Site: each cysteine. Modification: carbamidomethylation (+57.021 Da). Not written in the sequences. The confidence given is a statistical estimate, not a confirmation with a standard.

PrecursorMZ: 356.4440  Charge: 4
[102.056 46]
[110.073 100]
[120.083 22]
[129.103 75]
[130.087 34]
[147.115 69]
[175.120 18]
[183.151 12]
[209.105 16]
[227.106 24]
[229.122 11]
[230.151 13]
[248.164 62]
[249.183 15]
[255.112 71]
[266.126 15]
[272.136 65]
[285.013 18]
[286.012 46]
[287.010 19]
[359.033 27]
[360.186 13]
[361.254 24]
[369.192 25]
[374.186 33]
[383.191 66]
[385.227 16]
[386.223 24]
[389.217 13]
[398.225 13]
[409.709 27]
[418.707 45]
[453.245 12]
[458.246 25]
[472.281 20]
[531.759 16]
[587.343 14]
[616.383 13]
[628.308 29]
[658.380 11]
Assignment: DRLDGAHAPELTK (99%)
Mods: none | Elemental formula: C60H99N19O21 | Calculated mass: 1421.7263 Da | Precursor mass error: +14.5 ppm | Share of listed intensity explained: 77% | Cleavages seen: 8 of 12 | From protein: Glutaredoxin-3 (GLRX3, O76003) | Residues: 98-110 | Protein's organism: Homo sapiens | Order taken from the database: D1-R2, D4-A6, P9-E10
Matched peaks:
[102.056 46] imm E
[110.073 100] imm H
[120.083 22] ?
[129.103 75] y1-H2O
[130.087 34] y1-NH3
[147.115 69] y1
[175.120 18] ?
[183.151 12] ?
[209.105 16] int. AH
[227.106 24] int. PE
[229.122 11] int. LD
[230.151 13] y2-H2O
[248.164 62] y2
[249.183 15] ?
[255.112 71] b2-NH3
[266.126 15] int. GAH
[272.136 65] b2
[285.013 18] ?
[286.012 46] ?
[287.010 19] ?
[359.033 27] ?
[360.186 13] ?
[361.254 24] y3
[369.192 25] ?
[374.186 33] b7-H2O(2+)
[383.191 66] b7(2+)
[385.227 16] b3
[386.223 24] ?
[389.217 13] y7-H2O(2+)
[398.225 13] y7(2+)
[409.709 27] b8-H2O(2+)
[418.707 45] b8(2+)
[453.245 12] y9-H2O(2+)
[458.246 25] ?
[472.281 20] y4-H2O
[531.759 16] b10(2+)
[587.343 14] y5
[616.383 13] ?
[628.308 29] b6
[658.380 11] y6

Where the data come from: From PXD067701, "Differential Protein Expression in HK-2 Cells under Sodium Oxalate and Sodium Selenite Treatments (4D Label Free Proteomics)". The analysed material came from Homo sapiens. Digested with trypsin. Measured on Q Exactive (HCD).